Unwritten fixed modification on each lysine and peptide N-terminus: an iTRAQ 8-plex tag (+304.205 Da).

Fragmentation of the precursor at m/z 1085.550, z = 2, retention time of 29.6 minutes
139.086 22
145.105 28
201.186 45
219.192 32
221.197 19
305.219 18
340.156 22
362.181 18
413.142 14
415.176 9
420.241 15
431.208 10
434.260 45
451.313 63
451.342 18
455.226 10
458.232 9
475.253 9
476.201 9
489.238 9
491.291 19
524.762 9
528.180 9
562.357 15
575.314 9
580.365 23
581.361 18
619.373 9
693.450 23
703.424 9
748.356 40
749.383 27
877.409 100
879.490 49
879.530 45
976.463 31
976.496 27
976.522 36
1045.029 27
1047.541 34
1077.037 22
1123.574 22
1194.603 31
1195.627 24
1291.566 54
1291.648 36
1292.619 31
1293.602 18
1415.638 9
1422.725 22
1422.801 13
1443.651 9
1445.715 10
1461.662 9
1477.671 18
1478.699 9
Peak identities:
y1 +K 451.313
y2 +E 580.365
y3 +L 693.450
y4 +W 879.530
y6 +ED 1123.574
y9 +EVA 1422.725
b1 +E 434.260
b5 877.409
b6 +V 976.496
b7 +A 1047.541
b10 +EDW 1477.671
y2-H2O 562.357
y5-H2O 976.522
p-NH3²⁺ 1077.037
Match: EGQEEVAEDWLEK - 99%
Modified residues: only the fixed ones
Intensity explained: 38%
Bonds covered: 9 of 12
Observed mass: 2169.085 Da
Stretches of unproven order: G2-E4, E8-D9

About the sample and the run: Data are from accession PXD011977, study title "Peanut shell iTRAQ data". This one is from Arachis hypogaea. Experimental condition: run type: fraction series; material: shell; extract: high-pH reversed-phase peptide fraction; itraq channels: mixed treatment conditions. The protease used was trypsin. Spectra from TripleTOF 5600.